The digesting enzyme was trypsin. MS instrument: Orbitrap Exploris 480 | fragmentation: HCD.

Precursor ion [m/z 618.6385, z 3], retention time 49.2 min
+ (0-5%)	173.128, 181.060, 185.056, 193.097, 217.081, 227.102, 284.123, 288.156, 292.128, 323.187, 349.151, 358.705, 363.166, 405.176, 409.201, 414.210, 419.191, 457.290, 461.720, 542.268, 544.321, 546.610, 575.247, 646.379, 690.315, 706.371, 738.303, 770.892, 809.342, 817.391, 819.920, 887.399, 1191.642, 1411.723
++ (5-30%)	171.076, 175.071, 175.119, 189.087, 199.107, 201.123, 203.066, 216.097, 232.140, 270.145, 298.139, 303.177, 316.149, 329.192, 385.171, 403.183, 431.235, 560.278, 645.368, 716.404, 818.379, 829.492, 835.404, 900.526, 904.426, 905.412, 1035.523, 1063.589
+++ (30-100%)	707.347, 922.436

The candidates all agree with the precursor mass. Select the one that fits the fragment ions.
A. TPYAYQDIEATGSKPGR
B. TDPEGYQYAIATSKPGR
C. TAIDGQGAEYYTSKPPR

It's B: TDPEGYQYAIATSKPGR. b and y ions matched: 6 for A, 17 for B and 1 for C.

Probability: 99%
Interpreted peaks:
m/z 175.119: y1
m/z 232.140: y2
m/z 329.192: y3
m/z 457.290: y4
m/z 544.321: y5
m/z 645.368: y6
m/z 323.187: y6^2+
m/z 716.404: y7
m/z 358.705: y7^2+
m/z 829.492: y8
m/z 900.526: y9
m/z 1063.589: y10
m/z 1191.642: y11
m/z 1411.723: y13
m/z 706.371: y13^2+
m/z 770.892: y14^2+
m/z 546.610: y15^3+
m/z 217.081: b2
m/z 189.087: a2
Probably co-isolated: DSISQFEQAGR (2+), giving b2 203.066, y3 303.177, b3 316.149, b4 403.183, y4 431.235, y5 560.278, y6 707.347, y7 835.404, y8 922.436, y9 1035.523